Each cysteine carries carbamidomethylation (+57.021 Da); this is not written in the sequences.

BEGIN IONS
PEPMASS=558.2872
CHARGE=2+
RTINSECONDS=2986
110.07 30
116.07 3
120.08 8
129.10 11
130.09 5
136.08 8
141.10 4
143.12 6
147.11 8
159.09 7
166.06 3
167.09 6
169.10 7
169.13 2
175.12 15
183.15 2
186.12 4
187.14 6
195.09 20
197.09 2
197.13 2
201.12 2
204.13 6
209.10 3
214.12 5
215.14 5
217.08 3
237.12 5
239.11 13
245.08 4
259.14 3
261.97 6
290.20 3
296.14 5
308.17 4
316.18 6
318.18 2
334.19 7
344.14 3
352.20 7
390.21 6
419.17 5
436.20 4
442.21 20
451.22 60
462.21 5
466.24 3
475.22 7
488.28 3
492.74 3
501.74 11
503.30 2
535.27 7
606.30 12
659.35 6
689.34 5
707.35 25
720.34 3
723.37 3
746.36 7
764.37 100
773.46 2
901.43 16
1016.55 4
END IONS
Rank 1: LTHGTAVCTR
Reliability: 99%
Modified residues: only the fixed ones | Mass error: +4.0 ppm | Intensity explained: 69% | Organism: Homo sapiens | Neutral mass: 1114.560 Da | Residues the ladder does not order: C8-T9
Labelled peaks: y7+ (764.37), y8++ (451.22), imm. H (110.07), y6+ (707.35), HG internal (195.09), y8-H2O++ (442.21), y8+ (901.43), y1+ (175.12), TH internal (239.11), y5+ (606.30), y9++ (501.74), y7-H2O+ (746.36), b3-H2O+ (334.19), b3+ (352.20), y4+ (535.27), a2+ (187.14), HG-CO internal (167.09), y3-NH3+ (419.17), b2+ (215.14), THG internal (296.14), y6-H2O+ (689.34), y3+ (436.20), y9-H2O++ (492.74), y2-NH3+ (259.14), b2-H2O+ (197.13)

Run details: Organism of origin: Homo sapiens. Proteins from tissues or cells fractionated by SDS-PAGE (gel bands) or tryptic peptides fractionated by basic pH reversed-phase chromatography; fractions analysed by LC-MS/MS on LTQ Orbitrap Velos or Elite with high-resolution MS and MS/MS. Sample conditions: clinical group: histologically normal; time: adult; material: heart; extract: SDS-PAGE gel protein fractionation; method: gel fractionation, LTQ Orbitrap Elite; fraction: 20. Fragmentation was done with HCD.